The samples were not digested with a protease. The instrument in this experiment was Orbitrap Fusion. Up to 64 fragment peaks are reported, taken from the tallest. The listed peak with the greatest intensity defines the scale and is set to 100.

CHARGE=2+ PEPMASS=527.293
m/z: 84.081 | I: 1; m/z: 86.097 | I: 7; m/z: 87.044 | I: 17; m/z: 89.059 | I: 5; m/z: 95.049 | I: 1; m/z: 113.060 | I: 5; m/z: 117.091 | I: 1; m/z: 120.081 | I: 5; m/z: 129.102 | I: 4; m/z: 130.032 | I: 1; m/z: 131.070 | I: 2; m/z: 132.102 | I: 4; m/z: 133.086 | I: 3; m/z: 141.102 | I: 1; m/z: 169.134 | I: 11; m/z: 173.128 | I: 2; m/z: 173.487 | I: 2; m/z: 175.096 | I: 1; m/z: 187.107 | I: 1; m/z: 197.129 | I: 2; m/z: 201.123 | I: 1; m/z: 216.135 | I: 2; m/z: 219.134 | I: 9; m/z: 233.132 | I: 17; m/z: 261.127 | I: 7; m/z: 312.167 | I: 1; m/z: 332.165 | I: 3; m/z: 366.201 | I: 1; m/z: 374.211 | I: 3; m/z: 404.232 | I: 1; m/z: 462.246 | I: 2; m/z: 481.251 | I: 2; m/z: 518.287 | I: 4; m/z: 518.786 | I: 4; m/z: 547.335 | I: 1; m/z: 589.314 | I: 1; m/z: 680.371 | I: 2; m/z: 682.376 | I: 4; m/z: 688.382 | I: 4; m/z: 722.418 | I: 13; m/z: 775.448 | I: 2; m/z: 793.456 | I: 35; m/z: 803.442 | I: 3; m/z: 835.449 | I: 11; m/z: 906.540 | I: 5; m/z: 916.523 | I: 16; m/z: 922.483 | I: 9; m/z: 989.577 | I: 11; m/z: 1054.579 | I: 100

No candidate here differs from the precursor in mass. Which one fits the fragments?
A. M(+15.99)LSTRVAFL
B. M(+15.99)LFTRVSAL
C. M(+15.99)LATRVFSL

Option C. The matched b and y ions number 5 for A, 5 for B and 12 for C.

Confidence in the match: 99%
Assigned peaks:
ion	m/z
y1	132.102
y2	219.134
y3	366.201
y6	722.418
y7	793.456
y8	906.540
b2	261.127
b3	332.165
b5	589.314
b6	688.382
b7	835.449
b8	922.483
y2-H2O	201.123
y7-H2O	775.448
b2-CH4SO	197.129
a2	233.132
prec-H2O 2+	518.287
Imm-L/I	86.097
Imm-F	120.081
prec-H2O 2+ M+1	518.786